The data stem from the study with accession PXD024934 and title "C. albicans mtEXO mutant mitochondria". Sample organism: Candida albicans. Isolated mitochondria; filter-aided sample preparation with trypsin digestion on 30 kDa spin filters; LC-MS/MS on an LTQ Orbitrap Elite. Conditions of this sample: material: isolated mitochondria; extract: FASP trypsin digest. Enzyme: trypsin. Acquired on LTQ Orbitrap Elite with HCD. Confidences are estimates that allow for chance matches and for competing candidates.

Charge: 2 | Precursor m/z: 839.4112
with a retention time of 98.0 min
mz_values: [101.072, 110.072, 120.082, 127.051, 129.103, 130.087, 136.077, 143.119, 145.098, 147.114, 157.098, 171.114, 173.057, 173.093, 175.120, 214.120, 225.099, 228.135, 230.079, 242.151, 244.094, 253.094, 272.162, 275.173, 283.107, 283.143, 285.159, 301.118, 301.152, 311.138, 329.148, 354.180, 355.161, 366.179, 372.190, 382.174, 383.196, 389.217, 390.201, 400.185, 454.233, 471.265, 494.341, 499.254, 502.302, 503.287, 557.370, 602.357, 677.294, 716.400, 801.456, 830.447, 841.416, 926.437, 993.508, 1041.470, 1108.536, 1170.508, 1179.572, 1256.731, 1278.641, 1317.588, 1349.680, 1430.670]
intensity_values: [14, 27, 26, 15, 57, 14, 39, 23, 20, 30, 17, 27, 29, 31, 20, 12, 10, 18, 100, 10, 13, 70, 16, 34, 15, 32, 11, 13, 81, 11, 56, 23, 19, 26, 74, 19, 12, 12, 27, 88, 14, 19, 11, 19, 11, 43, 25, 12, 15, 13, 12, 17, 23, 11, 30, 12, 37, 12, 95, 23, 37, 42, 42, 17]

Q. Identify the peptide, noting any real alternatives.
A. N(deam)GGVAVADYNNVLDGAK
Confidence: 98%

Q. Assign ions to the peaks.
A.
y1	147.114
y3	275.173
y4	390.201
y5	503.287
y6	602.357
y7	716.400
y8	830.447
y9	993.508
y10	1108.536
y11	1179.572
y12	1278.641
y13	1349.680
b2	173.057
b3	230.079
b4	329.148
b5	400.185
b6	499.254
y1-H2O	129.103
y1-NH3	130.087
y4-H2O	372.190
b4-H2O	311.138
b5-H2O	382.174
a4	301.152
VA-CO internal	143.119
GV internal	157.098
VA internal	171.114
NV internal	214.120
GVA internal	228.135
AVA internal	242.151
DGA internal	244.094
GGVA internal	285.159
imm(Y)	136.077